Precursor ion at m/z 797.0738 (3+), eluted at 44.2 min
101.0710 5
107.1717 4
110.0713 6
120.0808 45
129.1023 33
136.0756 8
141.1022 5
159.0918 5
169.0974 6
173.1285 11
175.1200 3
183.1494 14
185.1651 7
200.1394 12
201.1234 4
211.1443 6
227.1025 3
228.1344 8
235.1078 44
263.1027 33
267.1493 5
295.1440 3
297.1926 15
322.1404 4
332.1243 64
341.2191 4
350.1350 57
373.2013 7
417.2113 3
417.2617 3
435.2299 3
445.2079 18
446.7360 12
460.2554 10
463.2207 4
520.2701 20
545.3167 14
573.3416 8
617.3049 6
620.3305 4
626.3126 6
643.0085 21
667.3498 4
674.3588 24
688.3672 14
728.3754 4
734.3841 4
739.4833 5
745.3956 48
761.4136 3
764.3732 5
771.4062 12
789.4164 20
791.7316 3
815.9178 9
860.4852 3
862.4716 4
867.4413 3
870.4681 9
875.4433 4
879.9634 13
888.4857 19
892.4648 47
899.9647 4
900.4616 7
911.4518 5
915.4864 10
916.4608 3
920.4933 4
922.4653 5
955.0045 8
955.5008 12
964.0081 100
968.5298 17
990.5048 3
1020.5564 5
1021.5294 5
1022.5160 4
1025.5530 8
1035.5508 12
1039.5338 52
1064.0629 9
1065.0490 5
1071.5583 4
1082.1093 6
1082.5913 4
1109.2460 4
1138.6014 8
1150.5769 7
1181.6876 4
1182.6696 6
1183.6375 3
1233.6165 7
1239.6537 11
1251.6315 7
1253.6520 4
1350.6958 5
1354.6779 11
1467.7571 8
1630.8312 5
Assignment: DFSIPAKYLDTVFFAEQNRK
Match confidence: strong
Molecular formula: C111H165N27O32
Calculated mass: 2388.2114 Da
Precursor error: -4.9 ppm
Protein: Uncharacterized protein (Amuc_1988, B2UNT3)
Position in protein: 397-416
Taxon: Akkermansia muciniphila
Order not shown by the fragments: D1-F2, N18-K20
Fragment ions: 417.2617 -> y(3) +NRK, 545.3167 -> y(4) +Q, 674.3588 -> y(5) +E, 745.3956 -> y(6) +A, 373.2013 -> y(6)++, 892.4648 -> y(7) +F, 446.7360 -> y(7)++, 1039.5338 -> y(8) +F, 520.2701 -> y(8)++, 1138.6014 -> y(9) +V, 1239.6537 -> y(10) +T, 620.3305 -> y(10)++, 1354.6779 -> y(11) +D, 1467.7571 -> y(12) +L, 734.3841 -> y(12)++, 1630.8312 -> y(13) +Y, 815.9178 -> y(13)++, 879.9634 -> y(14)++ +K, 915.4864 -> y(15)++ +A, 964.0081 -> y(16)++ +P, 1020.5564 -> y(17)++ +I, 1064.0629 -> y(18)++ +S, 263.1027 -> b(2) +DF, 350.1350 -> b(3) +S, 463.2207 -> b(4) +I, 922.4653 -> b(8), 1035.5508 -> b(9) +L, 1150.5769 -> b(10) +D, 1251.6315 -> b(11) +T, 626.3126 -> b(11)++, 1350.6958 -> b(12) +V, 129.1023 -> y(1)-H2O, 728.3754 -> y(6)-NH3, 875.4433 -> y(7)-NH3, 1021.5294 -> y(8)-H2O, 1022.5160 -> y(8)-NH3, 955.0045 -> y(16)-H2O++, 955.5008 -> y(16)-NH3++, 332.1243 -> b(3)-H2O, 445.2079 -> b(4)-H2O, 1233.6165 -> b(11)-H2O, 235.1078 -> a(2), 322.1404 -> a(3), 141.1022 -> PA-CO internal, 169.0974 -> PA internal, 173.1285 -> SI-CO internal, 183.1494 -> IP-CO internal, 200.1394 -> AK internal, 201.1234 -> SI internal, 211.1443 -> IP internal, 267.1493 -> FF-CO internal, 295.1440 -> FF internal, 297.1926 -> PAK internal, 460.2554 -> PAKY internal, 573.3416 -> PAKYL internal, 688.3672 -> PAKYLD internal, 101.0710 -> Imm-Q, 120.0808 -> Imm-F, 136.0756 -> Imm-Y

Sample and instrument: Material from Akkermansia muciniphila ATCC BAA-835 was analysed. Sample details: strain: MucT (ATCC BAA-835); material: cells; medium: basal medium; treatment: vehicle control; time: 21 h. Protein cleavage by trypsin. Peptides were fragmented with HCD and the spectra were recorded on Orbitrap Exploris 480.